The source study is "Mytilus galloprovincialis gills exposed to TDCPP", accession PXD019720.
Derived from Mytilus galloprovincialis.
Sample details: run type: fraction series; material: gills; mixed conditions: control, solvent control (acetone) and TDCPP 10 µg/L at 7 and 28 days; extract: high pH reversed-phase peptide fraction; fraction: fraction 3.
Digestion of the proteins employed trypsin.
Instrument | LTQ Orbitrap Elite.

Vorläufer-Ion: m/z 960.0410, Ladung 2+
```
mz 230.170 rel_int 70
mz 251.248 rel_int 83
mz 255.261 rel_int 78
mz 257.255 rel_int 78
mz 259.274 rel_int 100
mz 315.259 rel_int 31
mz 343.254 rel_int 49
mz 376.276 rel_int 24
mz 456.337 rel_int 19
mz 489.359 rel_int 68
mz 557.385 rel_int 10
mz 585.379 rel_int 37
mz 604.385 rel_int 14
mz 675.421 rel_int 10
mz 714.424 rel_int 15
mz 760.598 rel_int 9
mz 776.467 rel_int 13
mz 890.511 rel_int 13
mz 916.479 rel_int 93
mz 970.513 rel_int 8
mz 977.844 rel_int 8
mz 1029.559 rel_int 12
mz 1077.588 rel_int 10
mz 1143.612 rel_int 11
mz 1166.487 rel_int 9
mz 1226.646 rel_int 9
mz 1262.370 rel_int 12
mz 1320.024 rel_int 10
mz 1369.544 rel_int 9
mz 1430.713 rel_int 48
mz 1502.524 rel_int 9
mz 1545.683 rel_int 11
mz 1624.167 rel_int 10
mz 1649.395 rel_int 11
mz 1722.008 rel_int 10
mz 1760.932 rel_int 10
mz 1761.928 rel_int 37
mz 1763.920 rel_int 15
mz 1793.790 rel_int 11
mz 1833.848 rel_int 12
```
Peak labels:
ion	m/z
y1	376.276
y2	489.359
y3	604.385
y4	675.421
y5	776.467
y6	890.511
b1	343.254
b2	456.337
b3	585.379
b4	714.424
b6	916.479
b7	1029.559
b8	1143.612
b11	1430.713
b9-18	1226.646
a1	315.259
a3	557.385
tag ion	230.170
Best candidate: [TMT6plex]-LIEESDINTADIK[TMT6plex], 99%
Mass error: +0.5 ppm
Share of listed intensity explained: 50%
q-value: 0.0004
Protein match: Spectrin alpha (MGAL_10B045158, A0A8B6D810)
Residues: 1787-1799
Organism: Mytilus galloprovincialis
Measured neutral mass: 1918.067 Da
Order taken from the database: S5-D6